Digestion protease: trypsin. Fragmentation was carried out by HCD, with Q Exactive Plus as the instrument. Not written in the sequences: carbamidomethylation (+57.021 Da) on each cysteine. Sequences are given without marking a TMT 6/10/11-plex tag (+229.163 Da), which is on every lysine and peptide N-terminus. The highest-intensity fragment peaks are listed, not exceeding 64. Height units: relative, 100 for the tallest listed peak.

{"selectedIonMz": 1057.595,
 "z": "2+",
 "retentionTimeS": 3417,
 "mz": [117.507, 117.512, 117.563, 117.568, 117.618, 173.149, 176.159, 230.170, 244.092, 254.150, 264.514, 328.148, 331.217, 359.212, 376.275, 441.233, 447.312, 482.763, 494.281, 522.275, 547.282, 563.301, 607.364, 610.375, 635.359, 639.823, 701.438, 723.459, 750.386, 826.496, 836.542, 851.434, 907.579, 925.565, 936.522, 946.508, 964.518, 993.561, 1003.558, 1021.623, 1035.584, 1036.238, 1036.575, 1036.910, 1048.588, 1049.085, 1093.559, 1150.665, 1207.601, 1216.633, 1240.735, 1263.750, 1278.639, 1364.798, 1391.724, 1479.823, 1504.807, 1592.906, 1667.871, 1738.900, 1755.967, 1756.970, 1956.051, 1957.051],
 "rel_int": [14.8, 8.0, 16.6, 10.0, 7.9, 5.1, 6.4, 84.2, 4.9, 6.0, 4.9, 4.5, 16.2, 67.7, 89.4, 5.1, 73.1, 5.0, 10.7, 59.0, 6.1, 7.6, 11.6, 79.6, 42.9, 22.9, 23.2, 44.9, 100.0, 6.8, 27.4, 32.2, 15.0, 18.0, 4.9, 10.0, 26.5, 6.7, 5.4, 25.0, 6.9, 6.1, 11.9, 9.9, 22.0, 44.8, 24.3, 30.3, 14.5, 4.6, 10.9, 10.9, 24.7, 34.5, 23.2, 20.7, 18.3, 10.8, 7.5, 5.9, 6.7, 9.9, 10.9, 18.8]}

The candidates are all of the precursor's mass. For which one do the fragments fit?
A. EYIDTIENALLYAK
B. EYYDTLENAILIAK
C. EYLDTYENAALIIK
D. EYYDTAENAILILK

Candidate A. Matched b and y ion counts: 26 for A, 8 for B, 12 for C and 6 for D.

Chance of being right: 99%
What each peak is: 230.170: tag ion; 244.092: internal-EN; 331.217: a1; 359.212: b1; 376.275: y1; 447.312: y2; 494.281: a2; 522.275: b2; 607.364: a3; 610.375: y3; 635.359: b3; 723.459: y4; 750.386: b4; 836.542: y5; 851.434: b5; 907.579: y6; 936.522: a6; 946.508: b6-H2O; 964.518: b6; 1021.623: y7; 1048.588: prec-H2O++; 1049.085: prec-NH3++; 1093.559: b7; 1150.665: y8; 1207.601: b8; 1263.750: y9; 1278.639: b9; 1364.798: y10; 1391.724: b10; 1479.823: y11; 1504.807: b11; 1592.906: y12; 1667.871: b12; 1738.900: b13; 1755.967: y13; 1756.970: y13 13C